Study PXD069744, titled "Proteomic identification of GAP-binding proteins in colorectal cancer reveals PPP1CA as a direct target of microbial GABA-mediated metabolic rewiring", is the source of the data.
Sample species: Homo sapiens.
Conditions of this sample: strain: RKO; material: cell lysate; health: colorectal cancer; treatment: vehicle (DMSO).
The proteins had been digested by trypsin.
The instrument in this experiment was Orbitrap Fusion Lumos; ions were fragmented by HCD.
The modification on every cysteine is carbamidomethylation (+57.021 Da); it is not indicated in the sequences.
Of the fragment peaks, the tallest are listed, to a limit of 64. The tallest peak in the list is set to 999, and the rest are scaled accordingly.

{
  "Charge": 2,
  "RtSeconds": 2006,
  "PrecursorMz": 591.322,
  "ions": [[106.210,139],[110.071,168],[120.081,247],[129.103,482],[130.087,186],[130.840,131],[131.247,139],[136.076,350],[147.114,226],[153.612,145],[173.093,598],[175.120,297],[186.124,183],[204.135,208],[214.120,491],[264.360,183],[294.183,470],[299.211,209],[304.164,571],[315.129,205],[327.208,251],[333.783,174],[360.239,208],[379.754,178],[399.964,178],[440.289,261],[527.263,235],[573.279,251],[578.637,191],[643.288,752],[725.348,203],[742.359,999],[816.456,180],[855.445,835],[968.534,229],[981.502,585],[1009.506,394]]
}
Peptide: GGVILVSHDER [99%]
PTMs: none
Molecular formula: C50H84N16O17
Bond coverage: 6 of 10
Protein match: ATP-binding cassette sub-family F member 3 (ABCF3, Q9NUQ8)
Location: 658-668
Neutral mass: 1180.629 Da
Residues the ladder does not order: G1-V3, S7-D9
Assignments: imm(H) = 110.071, y1 = 175.120, a3 = 186.124, b3 = 214.120, a4 = 299.211, y2 = 304.164, b4 = 327.208, b5 = 440.289, y5 = 643.288, y6 = 742.359, y7 = 855.445, y8 = 968.534